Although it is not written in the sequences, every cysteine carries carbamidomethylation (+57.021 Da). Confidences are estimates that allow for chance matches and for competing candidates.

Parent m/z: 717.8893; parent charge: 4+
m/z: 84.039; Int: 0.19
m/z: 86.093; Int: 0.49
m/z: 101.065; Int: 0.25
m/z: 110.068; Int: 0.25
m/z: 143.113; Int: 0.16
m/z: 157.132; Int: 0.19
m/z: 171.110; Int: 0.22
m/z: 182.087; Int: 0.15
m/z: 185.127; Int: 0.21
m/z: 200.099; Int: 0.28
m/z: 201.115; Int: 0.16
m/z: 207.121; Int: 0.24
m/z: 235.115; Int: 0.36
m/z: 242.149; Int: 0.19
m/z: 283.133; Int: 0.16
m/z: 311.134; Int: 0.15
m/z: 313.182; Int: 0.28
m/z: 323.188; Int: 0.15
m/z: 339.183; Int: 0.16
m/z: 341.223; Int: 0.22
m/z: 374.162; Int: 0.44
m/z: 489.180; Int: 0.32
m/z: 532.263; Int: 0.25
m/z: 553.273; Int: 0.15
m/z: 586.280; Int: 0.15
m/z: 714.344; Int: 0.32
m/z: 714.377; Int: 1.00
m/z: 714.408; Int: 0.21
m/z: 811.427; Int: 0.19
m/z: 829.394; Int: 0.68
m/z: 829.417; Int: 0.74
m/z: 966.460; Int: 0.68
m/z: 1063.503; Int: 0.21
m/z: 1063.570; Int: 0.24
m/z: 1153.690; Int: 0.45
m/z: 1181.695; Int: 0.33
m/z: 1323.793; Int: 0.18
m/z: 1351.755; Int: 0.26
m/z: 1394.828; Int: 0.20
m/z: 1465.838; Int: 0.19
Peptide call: ALQAAGLEVTAIRDVTPVPHN[Deamidated]GCRPPK [0.90]
Modified residues: deamidation on N21 | Molecular formula: C124H206N38O38S | Theoretical neutral mass: 2867.5076 Da | Bonds covered: 7 of 26 | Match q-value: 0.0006 | Source protein: Small ribosomal subunit protein uS11 (rpsK, P04969) | Location: 101-127 | Organism: Bacillus subtilis | Order taken from the database: A1-L2, A4-V18, G22-R24, P25-K27
Annotation: {"y6": 714.377, "y7": 829.394, "y8": 966.460, "internal GCR": 374.162, "b3": 313.182, "Imm-H": 110.068, "y9 2+": 532.263, "y3 2+": 171.110, "y3": 341.223, "y9": 1063.503, "b2": 185.127, "a2": 157.132, "internal AGL": 242.149}

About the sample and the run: Sample source (organism): Bacillus subtilis. Conditions of this sample: extract: phosphopeptide enrichment. Protein digestion was performed with trypsin. Data were collected on TripleTOF 5600.